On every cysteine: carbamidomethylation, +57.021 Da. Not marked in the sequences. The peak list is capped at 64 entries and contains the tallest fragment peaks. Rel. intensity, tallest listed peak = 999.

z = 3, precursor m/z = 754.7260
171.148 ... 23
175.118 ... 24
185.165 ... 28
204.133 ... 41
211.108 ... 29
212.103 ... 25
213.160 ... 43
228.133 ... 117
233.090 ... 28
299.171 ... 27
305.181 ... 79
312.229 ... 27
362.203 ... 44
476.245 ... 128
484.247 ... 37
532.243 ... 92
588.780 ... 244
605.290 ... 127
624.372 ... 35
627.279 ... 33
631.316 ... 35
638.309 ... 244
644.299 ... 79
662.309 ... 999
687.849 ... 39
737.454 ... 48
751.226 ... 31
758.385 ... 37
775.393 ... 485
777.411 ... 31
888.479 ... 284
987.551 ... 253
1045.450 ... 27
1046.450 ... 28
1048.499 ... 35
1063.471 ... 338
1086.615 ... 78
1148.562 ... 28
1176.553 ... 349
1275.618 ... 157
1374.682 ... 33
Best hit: VQAGQFTDSEIVVLLGENGTGK
Estimated confidence: 99%
Mods: none; Theoretical neutral mass: 2261.1539 Da; Precursor mass error: +1.0 ppm; Bonds covered: 15 of 21; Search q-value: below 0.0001; Source protein: ATP-binding cassette sub-family E member 1 (NEZAVI_LOCUS3029, A0A9P0EBN7); Position in protein: 372-393; Taxon: Nezara viridula; Neutral mass: 2261.156 Da
Peak assignments:
  662.31 y7
  775.39 y8
  1176.55 b11
  1063.47 b10
  888.48 y9
  987.55 y10
  1275.62 b12
  476.25 y5
  605.29 y6
  228.13 b2
  305.18 y3
  644.30 y7-H2O
  1086.62 y11
  362.20 y4
  213.16 IV internal
  204.13 y2
  484.25 b5
  631.32 b6
  1374.68 b13
  211.11 b2-NH3
  185.17 IV-CO internal
  1046.45 b10-NH3
  1148.56 a11
  1045.45 b10-H2O
  299.17 b3
  312.23 IVV internal

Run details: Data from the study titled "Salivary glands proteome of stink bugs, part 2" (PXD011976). Sampled organism(s): Nezara viridula. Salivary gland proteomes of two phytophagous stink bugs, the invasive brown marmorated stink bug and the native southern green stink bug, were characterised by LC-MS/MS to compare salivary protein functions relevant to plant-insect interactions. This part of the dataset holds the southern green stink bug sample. Recorded for this sample: material: salivary glands; sex and stage: mature female; extract: soluble protein extract, trypsin digest. The enzyme used for digestion was trypsin. Note that the instrument was Q Exactive Plus.